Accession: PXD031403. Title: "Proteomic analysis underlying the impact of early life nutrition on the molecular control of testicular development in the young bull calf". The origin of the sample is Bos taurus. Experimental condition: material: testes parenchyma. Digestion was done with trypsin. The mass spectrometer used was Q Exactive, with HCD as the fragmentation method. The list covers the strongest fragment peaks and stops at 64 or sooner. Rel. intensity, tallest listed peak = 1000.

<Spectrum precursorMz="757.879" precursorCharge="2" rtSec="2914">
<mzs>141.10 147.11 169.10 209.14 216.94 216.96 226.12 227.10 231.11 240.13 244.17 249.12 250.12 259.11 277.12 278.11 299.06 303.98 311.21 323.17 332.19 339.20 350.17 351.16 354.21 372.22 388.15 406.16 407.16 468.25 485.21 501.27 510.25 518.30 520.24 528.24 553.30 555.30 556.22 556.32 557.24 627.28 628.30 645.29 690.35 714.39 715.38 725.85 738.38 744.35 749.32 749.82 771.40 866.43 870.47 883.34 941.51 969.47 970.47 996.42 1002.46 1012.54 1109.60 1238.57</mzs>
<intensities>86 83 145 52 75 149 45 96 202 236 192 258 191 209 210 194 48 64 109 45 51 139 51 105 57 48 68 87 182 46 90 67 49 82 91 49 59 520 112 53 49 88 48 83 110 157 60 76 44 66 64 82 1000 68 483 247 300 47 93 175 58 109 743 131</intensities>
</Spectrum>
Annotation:
147.11 y1 +K
244.17 y2 +P
372.22 y3 +Q
501.27 y4 +E
714.39 y7 +GGV
771.40 y8 +G
870.47 y9 +V
941.51 y10 +A
1012.54 y11 +A
1109.60 y12 +P
555.30 y12(2+)
277.12 b2 +EF
406.16 b3 +E
645.29 b6 +PAA
744.35 b7 +V
354.21 y3-H2O
259.11 b2-H2O
388.15 b3-H2O
485.21 b4-H2O
627.28 b6-H2O
249.12 a2
141.10 int. PA-CO
169.10 int. PA
226.12 int. QP
227.10 int. EP
240.13 int. PAA
339.20 int. PAAV
Peptide call: EFEPAAVGGGVEQPK
Match probability: 99%
Mods: none
Molecular formula: C67H103N17O23
Theoretical neutral mass: 1513.7413 Da
Explained intensity: 62%
Backbone bonds with an ion: 11 of 14
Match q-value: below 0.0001
Source protein: Sec1 family domain containing 2 (SCFD2, A0AAA9SE28)
Residues: 58-72
Species: Bos taurus
Neutral mass: 1513.743 Da